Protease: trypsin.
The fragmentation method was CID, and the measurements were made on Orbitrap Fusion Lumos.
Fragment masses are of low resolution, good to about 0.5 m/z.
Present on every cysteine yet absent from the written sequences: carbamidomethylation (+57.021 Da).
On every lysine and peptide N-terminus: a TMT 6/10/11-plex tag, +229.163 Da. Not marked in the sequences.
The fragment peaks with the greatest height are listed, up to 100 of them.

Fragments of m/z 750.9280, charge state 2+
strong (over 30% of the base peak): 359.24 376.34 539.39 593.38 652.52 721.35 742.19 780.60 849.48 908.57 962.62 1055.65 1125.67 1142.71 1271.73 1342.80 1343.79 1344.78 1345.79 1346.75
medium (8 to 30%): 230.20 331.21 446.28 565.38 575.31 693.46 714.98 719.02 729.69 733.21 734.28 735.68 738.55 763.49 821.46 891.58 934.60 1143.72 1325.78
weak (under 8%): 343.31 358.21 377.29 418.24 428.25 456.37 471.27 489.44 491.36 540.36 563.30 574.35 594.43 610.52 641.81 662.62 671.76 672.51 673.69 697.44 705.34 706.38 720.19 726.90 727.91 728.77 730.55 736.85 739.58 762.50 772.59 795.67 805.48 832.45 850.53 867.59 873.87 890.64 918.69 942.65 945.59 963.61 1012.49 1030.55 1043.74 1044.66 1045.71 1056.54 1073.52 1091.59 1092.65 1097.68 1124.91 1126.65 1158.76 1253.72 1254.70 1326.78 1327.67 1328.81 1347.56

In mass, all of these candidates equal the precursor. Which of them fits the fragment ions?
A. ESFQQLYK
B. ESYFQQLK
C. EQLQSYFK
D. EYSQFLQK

(A)

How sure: 0.99
Ions assigned: a1 331.21; b1 359.24; y1 376.34; y1 isotope 377.29; a2 418.24; b2-H2O 428.25; b2 446.28; y2 539.39; y2 isotope 540.36; a3 565.38; b3-H2O 575.31; b3 593.38; b3 isotope 594.43; y3 652.52; a4 693.46; b4 721.35; precursor-H2O++ 742.19; y4-H2O 762.50; y4-NH3 763.49; y4 780.60; a5 821.46; b5-NH3 832.45; b5 849.48; b5 isotope 850.53; y5-NH3 891.58; y5 908.57; a6 934.60; b6-NH3 945.59; b6 962.62; b6 isotope 963.61; y6 1055.65; y6 isotope 1056.54; a7 1097.68; b7 1125.67; b7 isotope 1126.65; y7 1142.71; y7 isotope 1143.72